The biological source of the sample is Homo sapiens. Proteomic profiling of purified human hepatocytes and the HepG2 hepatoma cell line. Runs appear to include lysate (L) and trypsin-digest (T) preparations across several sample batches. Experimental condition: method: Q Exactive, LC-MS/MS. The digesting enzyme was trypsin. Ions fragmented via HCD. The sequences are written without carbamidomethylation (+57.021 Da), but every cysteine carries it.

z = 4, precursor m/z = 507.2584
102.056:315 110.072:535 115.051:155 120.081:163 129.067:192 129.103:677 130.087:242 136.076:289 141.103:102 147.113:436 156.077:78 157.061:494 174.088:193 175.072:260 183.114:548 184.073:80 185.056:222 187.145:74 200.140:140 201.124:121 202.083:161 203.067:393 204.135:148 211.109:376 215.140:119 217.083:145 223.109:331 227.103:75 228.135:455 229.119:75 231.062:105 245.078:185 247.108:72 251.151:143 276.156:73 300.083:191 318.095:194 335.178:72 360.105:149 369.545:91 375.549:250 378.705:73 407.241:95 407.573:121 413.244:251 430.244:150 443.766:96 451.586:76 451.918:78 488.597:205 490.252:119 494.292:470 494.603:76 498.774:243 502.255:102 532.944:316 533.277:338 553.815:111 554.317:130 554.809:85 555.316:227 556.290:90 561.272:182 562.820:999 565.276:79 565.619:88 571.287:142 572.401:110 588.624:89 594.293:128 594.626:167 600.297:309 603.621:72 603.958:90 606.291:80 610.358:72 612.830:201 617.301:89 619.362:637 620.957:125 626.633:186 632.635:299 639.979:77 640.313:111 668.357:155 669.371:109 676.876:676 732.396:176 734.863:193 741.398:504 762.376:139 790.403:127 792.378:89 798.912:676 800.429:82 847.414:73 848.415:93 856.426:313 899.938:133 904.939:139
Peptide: LNSN[Deamidated]DEDIHTANERRLK (98%)
Theoretical neutral mass: 2024.9875 Da
Precursor mass error: +8.4 ppm
Bond coverage: 11 of 16
Species: Homo sapiens
Residues the ladder does not order: L1-N2, A11-E13, R14-L16
Peak assignments:
y9(2+): 562.820
y1-H2O: 129.103
y11(2+): 676.876
y13(2+): 798.912
y10(2+): 619.362
immonium H: 110.072
y12(2+): 741.398
y8(2+): 494.292
b2: 228.135
y1: 147.113
int. SN[Deamidated]: 203.067
b2-NH3: 211.109
y13(3+) M+1: 533.277
y13(3+): 532.944
immonium E: 102.056
y14(2+): 856.426
y15(3+): 600.297
int. SN[Deamidated]-CO: 175.072
y10(3+): 413.244
y9(3+): 375.549
y1-NH3: 130.087
int. SN[Deamidated]-H2O: 185.056
int. SN[Deamidated]D: 318.095
int. NS-CO: 174.088
int. SN[Deamidated]D-H2O: 300.083
int. DE: 245.078
y12-H2O(2+): 732.396
int. NS: 202.083
y11-NH3(2+): 668.357
int. N[Deamidated]DE: 360.105
int. DE-CO: 217.083
int. IH: 251.151
y14(3+): 571.287
a2: 200.140
y15(2+): 899.938
y9-H2O(2+) M+1: 554.317
y13-NH3(2+): 790.403
int. DI-CO: 201.124
y9-H2O(2+): 553.815
y4: 572.401
int. N[Deamidated]D: 231.062
y7(2+): 443.766
int. NS-H2O: 184.073
y11(3+) M+1: 451.918
y11(3+): 451.586
y12(3+): 494.603
int. DI: 229.119
y14-H2O(2+): 847.414
y10-H2O(2+): 610.358